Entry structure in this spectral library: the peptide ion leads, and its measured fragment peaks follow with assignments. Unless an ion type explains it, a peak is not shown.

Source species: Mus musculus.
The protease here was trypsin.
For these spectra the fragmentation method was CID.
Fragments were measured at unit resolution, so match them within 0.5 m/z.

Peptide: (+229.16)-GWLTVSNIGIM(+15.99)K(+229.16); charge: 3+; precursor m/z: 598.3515
(347.20, 26) "y4²⁺",
(376.21, 30) "y1",
(377.20, 11) "y1 iso1",
(485.27, 13) "b7-H2O²⁺",
(494.25, 9) "b7²⁺",
(523.09, 54) "y2",
(524.07, 23) "y2 iso1",
(550.98, 100) "b8²⁺",
(579.50, 53) "b9²⁺",
(585.96, 16) "b3",
(636.06, 92) "y3 or b10²⁺",
(693.18, 43) "y4",
(694.14, 15) "y4 iso1",
(709.51, 51) "b11²⁺",
(1100.28, 9) "b8"
Assignment confidence: firm

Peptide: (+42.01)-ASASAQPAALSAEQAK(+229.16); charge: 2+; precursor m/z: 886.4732
(341.25, 12) "b4-H2O",
(359.24, 5) "b4",
(376.44, 19) "y1",
(412.30, 25) "b5-H2O",
(430.31, 13) "b5",
(447.33, 12) "y2",
(540.31, 3) "b6-H2O",
(558.33, 11) "b6",
(575.34, 8) "y3",
(607.95, 6) "y10²⁺",
(662.96, 2) "y11-H2O²⁺",
(671.87, 7) "y11²⁺",
(704.45, 15) "y4",
(707.42, 3) "y12²⁺",
(726.27, 4) "b8",
(751.05, 8) "y13²⁺",
(775.41, 12) "y5",
(786.45, 3) "y14²⁺",
(797.36, 19) "b9",
(821.22, 3) "y15-H2O²⁺",
(830.02, 18) "y15²⁺",
(862.56, 46) "y6",
(877.56, 10) "precursor-H2O²⁺",
(910.55, 31) "b10",
(975.61, 21) "y7",
(997.55, 9) "b11",
(1046.67, 7) "y8",
(1050.62, 8) "b12-H2O",
(1196.55, 3) "y10-H2O",
(1197.51, 7) "b13",
(1214.80, 100) "y10",
(1342.87, 11) "y11",
(1396.63, 25) "b15",
(1397.76, 6) "b15 iso1"
Assignment confidence: firm

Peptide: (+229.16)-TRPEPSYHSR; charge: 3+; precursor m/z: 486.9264
(175.02, 5) "y1",
(357.25, 44) "b4²⁺",
(373.78, 6) "y6²⁺",
(470.27, 100) "b2-NH3",
(480.98, 36) "precursor-H2O³⁺",
(530.84, 5) "b7²⁺",
(599.46, 5) "b8²⁺",
(642.70, 13) "b9²⁺",
(746.07, 19) "y6"
Assignment confidence: good

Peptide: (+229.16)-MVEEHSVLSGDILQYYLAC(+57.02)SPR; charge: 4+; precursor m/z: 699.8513
(272.18, 7) "y2",
(359.22, 24) "y3",
(433.82, 9) "y7²⁺",
(515.20, 10) "y8²⁺",
(519.09, 27) "y4",
(590.35, 52) "y5",
(703.29, 7) "y6",
(736.58, 100) "y19³⁺ or b17³⁺",
(764.01, 35) "b12²⁺",
(820.57, 23) "b13²⁺",
(866.34, 19) "y7",
(884.73, 64) "b14²⁺",
(966.23, 43) "b15²⁺",
(1029.38, 10) "y8",
(1047.31, 11) "b16²⁺"
Assignment confidence: firm

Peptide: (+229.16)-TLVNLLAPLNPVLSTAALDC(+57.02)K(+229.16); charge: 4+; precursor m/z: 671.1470
(376.22, 4) "y1",
(385.93, 16) "b5²⁺",
(442.42, 46) "b6²⁺",
(477.97, 66) "b7²⁺",
(536.16, 10) "y2",
(537.10, 2) "y2 iso1",
(640.21, 12) "b4-NH3 or b10²⁺",
(651.21, 17) "y3",
(652.22, 4) "y3 iso1",
(657.26, 7) "b4",
(702.42, 3) "y11²⁺",
(759.48, 3) "y12²⁺",
(764.21, 5) "y4",
(770.22, 15) "b5",
(771.33, 3) "b5 iso1",
(835.24, 4) "y5",
(864.69, 100) "y14²⁺",
(883.45, 3) "b6",
(900.21, 29) "y15²⁺",
(954.51, 16) "b7",
(1077.37, 3) "y8-NH3",
(1078.43, 2) "y8-NH3 iso1"
Assignment confidence: firm